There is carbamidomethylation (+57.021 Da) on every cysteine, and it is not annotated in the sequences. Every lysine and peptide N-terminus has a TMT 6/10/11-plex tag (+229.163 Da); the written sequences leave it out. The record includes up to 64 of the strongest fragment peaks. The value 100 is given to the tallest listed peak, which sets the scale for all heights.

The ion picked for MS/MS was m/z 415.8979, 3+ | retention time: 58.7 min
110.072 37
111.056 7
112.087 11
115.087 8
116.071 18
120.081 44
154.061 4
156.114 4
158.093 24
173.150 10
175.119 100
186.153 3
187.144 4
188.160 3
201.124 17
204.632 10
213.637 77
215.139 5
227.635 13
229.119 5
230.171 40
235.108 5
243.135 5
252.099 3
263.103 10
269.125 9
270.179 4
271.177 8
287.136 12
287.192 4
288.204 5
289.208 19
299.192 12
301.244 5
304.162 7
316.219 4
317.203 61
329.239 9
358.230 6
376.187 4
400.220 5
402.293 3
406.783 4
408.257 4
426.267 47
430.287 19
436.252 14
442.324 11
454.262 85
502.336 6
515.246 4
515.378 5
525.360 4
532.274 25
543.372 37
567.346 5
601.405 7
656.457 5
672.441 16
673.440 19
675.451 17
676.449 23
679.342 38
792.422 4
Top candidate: SHIFDIER
ID confidence: high
Modified residues: only the fixed ones
Molecular formula: C53[13C]4H89N14[15N]O16
Mass error: +0.2 ppm
Source protein: SUMO-activating enzyme subunit (Uba2, Q7KJV6)
Protein positions: 377-384
Ion assignments: [(175.119, "y1"), (304.162, "y2"), (532.274, "y4"), (679.342, "y5"), (792.422, "y6"), (317.203, "b1"), (454.262, "b2"), (227.635, "b2++"), (567.346, "b3"), (158.093, "y1-NH3"), (287.136, "y2-NH3"), (400.220, "y3-NH3"), (515.246, "y4-NH3"), (436.252, "b2-H2O"), (289.208, "a1"), (426.267, "a2"), (201.124, "int. DI-CO"), (215.139, "int. IE-CO"), (229.119, "int. DI"), (235.108, "int. FD-CO"), (243.135, "int. IE"), (263.103, "int. FD"), (376.187, "int. IFD"), (110.072, "imm(H)"), (112.087, "imm(R-NH3)"), (120.081, "imm(F)"), (230.171, "tag ion")]

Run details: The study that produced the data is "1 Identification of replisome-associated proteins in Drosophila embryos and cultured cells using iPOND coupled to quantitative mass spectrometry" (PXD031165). Biological source: Drosophila melanogaster. The sample: extract: iPOND streptavidin pull-down of EdU-labelled nascent chromatin; multiplexed conditions: EdU pulse and thymidine chase replicates. Digestion of the proteins employed trypsin. Which fragmentation method? HCD.